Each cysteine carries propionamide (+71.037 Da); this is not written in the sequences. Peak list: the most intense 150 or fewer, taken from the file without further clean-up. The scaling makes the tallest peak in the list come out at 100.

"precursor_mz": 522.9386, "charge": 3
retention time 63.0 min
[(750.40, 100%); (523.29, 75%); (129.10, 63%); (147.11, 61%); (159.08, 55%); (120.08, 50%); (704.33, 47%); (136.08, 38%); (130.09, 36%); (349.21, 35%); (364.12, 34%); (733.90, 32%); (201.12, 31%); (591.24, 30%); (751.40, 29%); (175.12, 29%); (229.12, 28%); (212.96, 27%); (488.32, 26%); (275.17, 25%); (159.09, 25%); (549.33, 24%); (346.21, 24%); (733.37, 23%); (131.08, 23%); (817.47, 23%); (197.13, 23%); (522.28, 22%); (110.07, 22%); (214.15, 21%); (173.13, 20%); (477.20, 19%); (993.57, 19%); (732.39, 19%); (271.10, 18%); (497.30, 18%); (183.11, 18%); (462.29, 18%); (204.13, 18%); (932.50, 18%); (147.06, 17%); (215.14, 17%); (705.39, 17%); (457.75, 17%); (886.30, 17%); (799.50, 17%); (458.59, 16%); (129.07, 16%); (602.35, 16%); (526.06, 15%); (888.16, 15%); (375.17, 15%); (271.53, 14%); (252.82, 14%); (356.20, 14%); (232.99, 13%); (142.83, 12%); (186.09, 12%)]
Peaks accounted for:
147.11 y1+ +K
349.21 y3+ +TT
462.29 y4+ +I
549.33 y5+ +S
750.40 y7+ +NS
602.35 y11++
364.12 b3+ +DTM[+15.9949]
477.20 b4+ +L
591.24 b5+ +N
704.33 b6+ +I
129.10 y1-H2O+
130.09 y1-NH3+
732.39 y7-H2O+
733.37 y7-NH3+
375.17 int(M[+15.9949]LN)
751.40 y7+ M+1
Putative peptide: DTM[+15.9949]LNIINSSITTK - confident, 99%
Formula: C65H115N17O25S
Precursor mass error: -2.0 ppm
Explained intensity: 37%
Backbone bonds with an ion: 9 of 13
Source protein: T-complex protein 1 subunit gamma (CCT3, Q3T0K2)
Protein positions: 150-163
Organism: Bos taurus
Precursor neutral mass: 1565.794 Da
Residues whose order the peaks leave open: D1-M3, N8-S9

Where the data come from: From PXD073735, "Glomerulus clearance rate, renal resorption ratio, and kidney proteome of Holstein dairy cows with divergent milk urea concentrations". Species sampled: Bos taurus. Sample details: strain: German Holstein; material: kidney cortex and medulla; medium: total mixed ration, 15% crude protein. Digestion protease: trypsin. The mass spectrometer used for acquisition was Q Exactive HF.